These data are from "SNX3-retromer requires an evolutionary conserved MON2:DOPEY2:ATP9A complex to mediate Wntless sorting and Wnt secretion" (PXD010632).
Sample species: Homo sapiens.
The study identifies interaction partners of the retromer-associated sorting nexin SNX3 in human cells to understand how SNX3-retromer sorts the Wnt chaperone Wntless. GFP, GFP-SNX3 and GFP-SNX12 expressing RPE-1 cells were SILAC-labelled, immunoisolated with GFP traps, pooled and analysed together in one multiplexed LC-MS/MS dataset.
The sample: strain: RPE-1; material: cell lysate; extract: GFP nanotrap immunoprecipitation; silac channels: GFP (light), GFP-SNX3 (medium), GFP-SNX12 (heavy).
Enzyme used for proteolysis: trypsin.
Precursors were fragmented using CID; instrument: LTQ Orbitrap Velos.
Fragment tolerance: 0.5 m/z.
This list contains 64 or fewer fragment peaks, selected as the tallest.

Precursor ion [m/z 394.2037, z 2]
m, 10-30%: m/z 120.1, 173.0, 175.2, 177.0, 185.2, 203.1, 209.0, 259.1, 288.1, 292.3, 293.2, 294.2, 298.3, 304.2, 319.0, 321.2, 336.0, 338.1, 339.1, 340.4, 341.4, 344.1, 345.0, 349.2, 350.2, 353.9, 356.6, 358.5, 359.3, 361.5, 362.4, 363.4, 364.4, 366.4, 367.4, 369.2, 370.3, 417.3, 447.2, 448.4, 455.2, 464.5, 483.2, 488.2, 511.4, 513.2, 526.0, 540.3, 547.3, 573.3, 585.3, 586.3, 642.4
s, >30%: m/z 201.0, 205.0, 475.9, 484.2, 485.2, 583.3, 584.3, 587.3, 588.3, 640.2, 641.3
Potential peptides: {"FGVDR[Label:13C(6)15N(4)]PS": "confident"}
Modified residues: a heavy SILAC label on R5
Elemental formula: C28[13C]6H52N6[15N]4O11
Precursor mass error: +3.6 ppm
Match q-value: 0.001
Protein match: Ubiquitin/ISG15-conjugating enzyme E2 L6 (UBE2L6, O14933)
Position in protein: 147-153
Taxon: Homo sapiens
Measured neutral mass: 786.393 Da
Order not shown by the fragments: P6-S7
Labelled peaks: 203.1 -> y2+, 369.2 -> y3+, 484.2 -> y4+, 583.3 -> y5+, 292.3 -> y5++, 640.2 -> y6+, 205.0 -> b2+, 304.2 -> b3+, 177.0 -> a2+, 485.2 -> y4+ isotope, 584.3 -> y5+ isotope, 641.3 -> y6+ isotope